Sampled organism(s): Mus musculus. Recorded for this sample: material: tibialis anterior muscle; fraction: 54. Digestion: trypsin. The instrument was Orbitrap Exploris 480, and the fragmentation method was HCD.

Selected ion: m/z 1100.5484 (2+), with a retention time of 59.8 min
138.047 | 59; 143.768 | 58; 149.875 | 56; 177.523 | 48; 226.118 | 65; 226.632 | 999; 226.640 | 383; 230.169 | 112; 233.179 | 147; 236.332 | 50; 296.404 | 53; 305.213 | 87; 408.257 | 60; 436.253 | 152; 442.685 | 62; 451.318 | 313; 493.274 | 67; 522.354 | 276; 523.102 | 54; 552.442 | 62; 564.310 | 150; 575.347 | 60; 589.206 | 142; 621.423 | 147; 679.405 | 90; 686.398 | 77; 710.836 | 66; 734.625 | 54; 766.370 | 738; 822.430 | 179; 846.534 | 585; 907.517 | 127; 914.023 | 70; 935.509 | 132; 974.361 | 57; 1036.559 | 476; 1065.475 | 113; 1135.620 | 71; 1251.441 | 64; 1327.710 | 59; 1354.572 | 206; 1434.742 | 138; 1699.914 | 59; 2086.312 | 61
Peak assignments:
mz,ion
226.118,int PQ
305.213,cleaved tag
408.257,a1+
436.253,b1+
451.318,y1+
493.274,b2+
522.354,y2+
564.310,b3+
589.206,int PSDSSD
621.423,y3+
766.370,b5+
846.534,y5+
1065.475,b8+
1135.620,y8+
1354.572,b11+
1434.742,y11+
Call: (+304.21)-MGASDPSDSSDPQVAK(+304.21) 99%
Calculated monoisotopic mass: 2199.0975 Da
Mass error: -6.9 ppm
Bonds covered: 9 of 15
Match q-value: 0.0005